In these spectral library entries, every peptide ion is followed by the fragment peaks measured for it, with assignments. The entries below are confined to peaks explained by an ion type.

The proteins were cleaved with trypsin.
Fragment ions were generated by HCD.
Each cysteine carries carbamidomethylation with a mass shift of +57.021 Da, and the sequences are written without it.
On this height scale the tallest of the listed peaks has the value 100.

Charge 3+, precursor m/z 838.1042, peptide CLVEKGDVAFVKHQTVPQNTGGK
204.134	9	y_2
226.119	14	PQ internal
246.127	100	a_2
261.156	18	y_3
266.125	10	HQ internal
274.122	58	b_2
340.160	10	PQN internal
343.161	8	GDVA internal
362.203	14	y_4
373.190	28	b_3
476.246	16	y_5
502.231	10	b_4
583.798	20	y_11 2+
683.343	8	y_7-H2O
684.332	8	y_7-NH3
701.357	91	y_7
733.384	14	b_13-H2O 2+
800.425	8	y_8
802.373	8	b_7
806.423	11	b_14 2+
832.104	8	prec-H2O 3+
832.429	28	prec-NH3 3+
901.471	20	y_9
906.476	17	b_16 2+
941.990	17	y_18 2+
942.493	21	y_18 2+ isotope
1006.038	11	y_19 2+
1012.511	9	y_10-NH3
1029.535	13	y_10
1070.565	14	y_20 2+
1120.095	12	y_21 2+
1120.597	20	y_21 2+ isotope
1166.592	18	y_11
1218.619	7	b_11
1294.687	7	y_12
1346.710	9	b_12
Match probability: 99%